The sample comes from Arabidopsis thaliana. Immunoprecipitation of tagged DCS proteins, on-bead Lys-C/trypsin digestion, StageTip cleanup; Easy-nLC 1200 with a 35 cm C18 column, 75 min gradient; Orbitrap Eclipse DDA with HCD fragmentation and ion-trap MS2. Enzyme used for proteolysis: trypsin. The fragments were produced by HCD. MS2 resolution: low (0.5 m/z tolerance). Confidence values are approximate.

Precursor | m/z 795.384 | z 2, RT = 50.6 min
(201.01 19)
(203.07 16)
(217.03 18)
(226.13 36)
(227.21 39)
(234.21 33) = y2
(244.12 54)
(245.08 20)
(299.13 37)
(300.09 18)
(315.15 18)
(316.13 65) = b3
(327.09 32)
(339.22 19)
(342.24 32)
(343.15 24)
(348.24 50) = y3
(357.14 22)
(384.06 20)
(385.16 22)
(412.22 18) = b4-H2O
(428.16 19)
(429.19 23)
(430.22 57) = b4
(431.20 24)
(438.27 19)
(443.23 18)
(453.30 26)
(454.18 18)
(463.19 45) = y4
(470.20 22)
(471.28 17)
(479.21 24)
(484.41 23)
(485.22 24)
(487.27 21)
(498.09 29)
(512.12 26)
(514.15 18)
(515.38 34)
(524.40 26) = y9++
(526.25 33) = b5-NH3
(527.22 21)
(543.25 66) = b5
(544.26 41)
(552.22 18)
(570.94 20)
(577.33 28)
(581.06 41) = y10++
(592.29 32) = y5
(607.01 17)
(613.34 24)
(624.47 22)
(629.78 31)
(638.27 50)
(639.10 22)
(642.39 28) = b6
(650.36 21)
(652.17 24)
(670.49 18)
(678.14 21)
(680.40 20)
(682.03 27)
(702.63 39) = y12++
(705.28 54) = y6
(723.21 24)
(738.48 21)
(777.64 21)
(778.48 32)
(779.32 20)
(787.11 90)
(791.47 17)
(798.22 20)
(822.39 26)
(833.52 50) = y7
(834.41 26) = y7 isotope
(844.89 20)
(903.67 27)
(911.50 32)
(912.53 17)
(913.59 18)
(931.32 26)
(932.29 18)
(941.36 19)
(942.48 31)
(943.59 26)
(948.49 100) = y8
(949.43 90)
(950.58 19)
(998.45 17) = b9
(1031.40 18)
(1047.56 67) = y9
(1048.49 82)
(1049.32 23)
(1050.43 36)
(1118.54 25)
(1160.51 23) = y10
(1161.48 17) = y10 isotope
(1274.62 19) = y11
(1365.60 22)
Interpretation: DAENLVDKLEDNSK
Estimated confidence: 0.99
Formula: C65H108N18O28 | Calculated monoisotopic mass: 1588.7580 Da | Matched intensity: 30% | Bond coverage: 11 of 13 | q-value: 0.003 | Precursor neutral mass: 1588.753 Da | Order not shown by the fragments: D1-A2, S13-K14